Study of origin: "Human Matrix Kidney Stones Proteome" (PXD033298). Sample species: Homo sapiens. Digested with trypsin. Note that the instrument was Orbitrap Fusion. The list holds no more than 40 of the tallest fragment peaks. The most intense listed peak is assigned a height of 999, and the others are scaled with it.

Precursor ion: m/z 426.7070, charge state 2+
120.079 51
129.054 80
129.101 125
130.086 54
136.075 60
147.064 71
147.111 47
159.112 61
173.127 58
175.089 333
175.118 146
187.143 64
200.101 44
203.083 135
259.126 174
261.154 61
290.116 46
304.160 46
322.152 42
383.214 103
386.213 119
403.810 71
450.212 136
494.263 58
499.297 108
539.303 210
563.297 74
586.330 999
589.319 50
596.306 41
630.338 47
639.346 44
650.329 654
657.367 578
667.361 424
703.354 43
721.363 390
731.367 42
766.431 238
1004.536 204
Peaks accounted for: y1 = 175.118, y2 = 322.152, y3 = 450.212, y4 = 563.297, y5 = 650.329, y6 = 721.363, b2 = 203.083, b3 = 290.116, y3-CH4SO = 386.213, y4-CH4SO = 499.297, y5-CH4SO = 586.330, y6-CH4SO = 657.367, y6-H2O = 703.354, a2 = 175.089
Interpretation: MASLQM(ox)R (99%)
Mass error: +0.1 ppm
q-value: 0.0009
Taxon: Homo sapiens
Measured neutral mass: 851.399 Da
Termini: one end was not made by the enzyme
Order not fixed by the main ion series: none